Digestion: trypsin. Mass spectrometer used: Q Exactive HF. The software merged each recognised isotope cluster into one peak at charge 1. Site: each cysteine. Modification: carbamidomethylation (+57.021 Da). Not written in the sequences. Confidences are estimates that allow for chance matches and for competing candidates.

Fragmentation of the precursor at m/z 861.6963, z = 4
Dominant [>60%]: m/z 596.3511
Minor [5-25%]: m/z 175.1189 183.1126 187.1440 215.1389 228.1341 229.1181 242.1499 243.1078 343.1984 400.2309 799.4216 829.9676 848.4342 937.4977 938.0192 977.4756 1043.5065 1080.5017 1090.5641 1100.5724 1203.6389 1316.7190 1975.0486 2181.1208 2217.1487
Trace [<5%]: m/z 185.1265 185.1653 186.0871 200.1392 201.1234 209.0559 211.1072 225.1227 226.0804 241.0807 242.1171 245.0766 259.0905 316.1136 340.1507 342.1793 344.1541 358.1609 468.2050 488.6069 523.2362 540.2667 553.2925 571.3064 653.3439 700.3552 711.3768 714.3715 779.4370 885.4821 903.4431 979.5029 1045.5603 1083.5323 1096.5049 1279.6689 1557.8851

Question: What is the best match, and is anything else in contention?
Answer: TLQVEEVEDAINQTSQTLQLLIEHDPVPQR [firm, 99%]

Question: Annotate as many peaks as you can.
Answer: 175.1189 [y1], 185.1265 [int AI], 187.1440 [a2], 200.1392 [int QV-CO], 201.1234 [int VE-CO], 211.1072 [int VE-H2O], 215.1389 [b2], 228.1341 [int QV], 229.1181 [int VE], 241.0807 [int EE-H2O], 242.1499 [int LQ], 243.1078 [int NQ], 245.0766 [int ED], 259.0905 [int EE], 316.1136 [int EDA], 340.1507 [int VEE-H2O], 343.1984 [b3], 344.1541 [int NQT], 358.1609 [int VEE], 400.2309 [y3], 553.2925 [b5-H2O], 571.3064 [b5], 596.3511 [y5], 700.3552 [b6], 711.3768 [y6], 714.3715 [y12-NH3++], 779.4370 [y13++], 799.4216 [b7], 829.9676 [y14++], 848.4342 [y7], 885.4821 [y15-NH3++], 937.4977 [y16++], 977.4756 [y8], 979.5029 [y17-NH3++], 1043.5065 [b9], 1090.5641 [y9], 1096.5049 [b10-H2O], 1100.5724 [y19-NH3++], 1203.6389 [y10], 1316.7190 [y11], 1557.8851 [y13], 1975.0486 [y17], 2217.1487 [y19]